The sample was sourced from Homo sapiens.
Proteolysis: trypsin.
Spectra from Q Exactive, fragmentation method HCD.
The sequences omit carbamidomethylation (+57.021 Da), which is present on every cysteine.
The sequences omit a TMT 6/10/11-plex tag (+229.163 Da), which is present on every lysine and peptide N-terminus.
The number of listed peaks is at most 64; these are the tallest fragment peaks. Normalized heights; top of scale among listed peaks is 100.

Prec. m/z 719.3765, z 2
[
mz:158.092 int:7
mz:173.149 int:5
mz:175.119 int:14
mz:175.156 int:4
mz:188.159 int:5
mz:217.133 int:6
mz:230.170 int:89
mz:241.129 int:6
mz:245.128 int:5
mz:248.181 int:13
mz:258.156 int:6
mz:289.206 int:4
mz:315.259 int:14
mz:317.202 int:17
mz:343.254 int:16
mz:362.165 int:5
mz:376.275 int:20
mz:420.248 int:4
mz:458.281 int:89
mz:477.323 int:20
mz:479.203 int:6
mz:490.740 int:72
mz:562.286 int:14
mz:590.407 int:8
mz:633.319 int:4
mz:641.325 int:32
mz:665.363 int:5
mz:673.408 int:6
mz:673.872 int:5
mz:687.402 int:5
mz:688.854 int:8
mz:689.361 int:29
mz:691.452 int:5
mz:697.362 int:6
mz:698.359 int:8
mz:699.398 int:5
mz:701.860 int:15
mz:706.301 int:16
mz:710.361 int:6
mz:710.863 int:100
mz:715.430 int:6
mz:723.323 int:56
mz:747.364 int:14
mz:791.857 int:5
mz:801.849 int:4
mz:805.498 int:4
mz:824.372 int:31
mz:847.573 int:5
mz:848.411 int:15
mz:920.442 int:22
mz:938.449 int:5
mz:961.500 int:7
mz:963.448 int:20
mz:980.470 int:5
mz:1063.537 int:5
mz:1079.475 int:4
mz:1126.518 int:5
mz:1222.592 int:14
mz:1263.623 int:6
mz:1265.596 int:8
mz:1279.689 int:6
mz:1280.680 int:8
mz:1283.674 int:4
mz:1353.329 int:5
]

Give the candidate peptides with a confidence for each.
{"LDTRPFCSGR": "90%"}

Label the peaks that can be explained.
- 175.119: y1
- 479.203: y4
- 723.323: y6
- 362.165: y6^2
- 980.470: y8
- 490.740: y8^2
- 343.254: b1
- 458.281: b2
- 715.430: b4
- 1263.623: b9
- 158.092: y1-17
- 706.301: y6-17
- 963.448: y8-17
- 315.259: a1
- 710.863: parent-17^2
- 217.133: PF-28 internal
- 245.128: PF internal
- 258.156: TR internal
- 230.170: cleaved tag

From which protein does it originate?
Tenascin (TNC, P24821), residues 155 to 164.

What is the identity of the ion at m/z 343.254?
The peak at m/z 343.254 is b1: the first residue (L), charge 1+.

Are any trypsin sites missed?
Missed sites: 0.